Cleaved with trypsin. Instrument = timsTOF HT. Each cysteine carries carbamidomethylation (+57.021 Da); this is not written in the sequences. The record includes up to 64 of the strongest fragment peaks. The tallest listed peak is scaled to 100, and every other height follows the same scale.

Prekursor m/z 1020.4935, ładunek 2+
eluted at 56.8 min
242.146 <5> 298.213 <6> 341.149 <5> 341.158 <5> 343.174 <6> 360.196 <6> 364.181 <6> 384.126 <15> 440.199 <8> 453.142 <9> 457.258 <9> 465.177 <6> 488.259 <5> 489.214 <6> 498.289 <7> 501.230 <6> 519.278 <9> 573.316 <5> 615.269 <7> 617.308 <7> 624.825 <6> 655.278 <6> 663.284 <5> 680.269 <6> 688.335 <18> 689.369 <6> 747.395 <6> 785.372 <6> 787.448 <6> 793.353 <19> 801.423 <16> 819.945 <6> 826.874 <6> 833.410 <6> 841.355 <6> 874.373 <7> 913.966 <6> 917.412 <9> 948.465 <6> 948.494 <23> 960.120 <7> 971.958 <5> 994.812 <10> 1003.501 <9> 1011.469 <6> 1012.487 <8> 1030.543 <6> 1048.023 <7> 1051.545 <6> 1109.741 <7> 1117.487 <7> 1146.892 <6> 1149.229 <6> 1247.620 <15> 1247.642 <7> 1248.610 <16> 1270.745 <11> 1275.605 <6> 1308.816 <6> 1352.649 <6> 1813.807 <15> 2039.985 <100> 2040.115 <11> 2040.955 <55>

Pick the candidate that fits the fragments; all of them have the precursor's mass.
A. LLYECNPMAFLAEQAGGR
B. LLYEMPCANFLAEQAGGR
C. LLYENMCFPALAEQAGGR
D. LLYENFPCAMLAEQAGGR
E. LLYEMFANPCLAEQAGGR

A fits best.

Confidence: 99%
Ions assigned: 360.196 -> y4, 488.259 -> y5, 617.308 -> y6, 688.335 -> y7, 801.423 -> y8, 948.494 -> y9, 1247.620 -> y12, 1813.807 -> y16, 519.278 -> b4, 793.353 -> b6, 1352.649 -> b11, 343.174 -> y4-NH3, 1011.469 -> prec-H2O++, 2039.985 -> prec, 453.142 -> internal-YEC